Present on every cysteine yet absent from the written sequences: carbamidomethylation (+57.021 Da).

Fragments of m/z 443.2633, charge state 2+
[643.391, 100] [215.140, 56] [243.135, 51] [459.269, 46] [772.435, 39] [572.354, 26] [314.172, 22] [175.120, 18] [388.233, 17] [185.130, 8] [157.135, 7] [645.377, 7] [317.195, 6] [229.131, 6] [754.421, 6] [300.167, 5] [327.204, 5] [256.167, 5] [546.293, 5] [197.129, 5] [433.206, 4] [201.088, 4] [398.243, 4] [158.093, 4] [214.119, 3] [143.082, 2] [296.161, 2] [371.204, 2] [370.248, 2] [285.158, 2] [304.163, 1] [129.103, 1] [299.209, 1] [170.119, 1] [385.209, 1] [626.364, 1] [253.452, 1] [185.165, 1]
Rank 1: IEALAAAAR
Est. probability: 0.99
Could also be: none
PTMs: none; Calculated monoisotopic mass: 884.5080 Da; Matched intensity: 93%; Cleavages seen: 7 of 8; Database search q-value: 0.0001; Residues whose order the peaks leave open: none
Assigned peaks: [(143.082, "int(AA)"), (157.135, "int(AL-CO)"), (158.093, "y(1)-NH3"), (175.120, "y(1)"), (185.130, "int(AL)"), (201.088, "int(EA)"), (214.119, "int(AAA)"), (215.140, "a(2)"), (229.131, "y(2)-NH3"), (243.135, "b(2)"), (256.167, "int(ALA)"), (285.158, "int(AAAA)"), (296.161, "b(3)-H2O"), (300.167, "y(3)-NH3"), (314.172, "b(3)"), (317.195, "y(3)"), (327.204, "int(ALAA)"), (371.204, "y(4)-NH3"), (385.209, "int(EALA)"), (388.233, "y(4)"), (459.269, "y(5)"), (572.354, "y(6)"), (626.364, "y(7)-NH3"), (643.391, "y(7)"), (754.421, "y(8)-H2O"), (772.435, "y(8)")]

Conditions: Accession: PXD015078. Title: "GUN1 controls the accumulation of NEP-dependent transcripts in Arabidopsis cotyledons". The sample originates from Arabidopsis thaliana. Recorded for this sample: strain: Col-0; genotype: wild type; material: seedlings (cotyledons); treatment: none (no lincomycin); time: 6 days after sowing; extract: soluble protein fraction. Protease: trypsin. Instrument: Q Exactive.